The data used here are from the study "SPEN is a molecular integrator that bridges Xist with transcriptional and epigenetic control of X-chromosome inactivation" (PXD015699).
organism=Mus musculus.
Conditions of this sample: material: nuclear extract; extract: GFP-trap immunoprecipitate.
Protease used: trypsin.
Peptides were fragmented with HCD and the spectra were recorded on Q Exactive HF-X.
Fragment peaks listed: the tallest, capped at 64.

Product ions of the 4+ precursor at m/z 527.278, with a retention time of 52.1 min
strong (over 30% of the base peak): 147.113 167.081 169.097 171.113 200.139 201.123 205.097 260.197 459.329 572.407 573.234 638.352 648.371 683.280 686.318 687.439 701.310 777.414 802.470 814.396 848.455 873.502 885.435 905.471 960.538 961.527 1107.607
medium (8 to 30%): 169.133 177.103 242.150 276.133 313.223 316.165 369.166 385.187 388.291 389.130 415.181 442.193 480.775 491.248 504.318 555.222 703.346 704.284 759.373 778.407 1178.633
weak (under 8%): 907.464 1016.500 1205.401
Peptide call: QMSKDIQPAFSADDIAKIK
Est. probability: 99%
Mods: none | Monoisotopic mass: 2105.0827 Da | Explained intensity: 44% | Bonds covered: 13 of 18 | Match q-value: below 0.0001 | Protein: DNA replication licensing factor MCM3 (Mcm3, P25206) | Position in protein: 267-285 | Order not fixed by the main ion series: Q1-I6
Fragment matches: 147.113 (y1), 260.197 (y2), 388.291 (y3), 459.329 (y4), 572.407 (y5), 687.439 (y6), 802.470 (y7), 873.502 (y8), 960.538 (y9), 480.775 (y9++), 1107.607 (y10), 1178.633 (y11), 638.352 (y12++), 703.346 (b6), 573.234 (b5-NH3), 686.318 (b6-NH3), 491.248 (b9-H2O++), 313.223 (int. IAK), 316.165 (int. PAF), 389.130 (int. SADD), 415.181 (int. ADDI)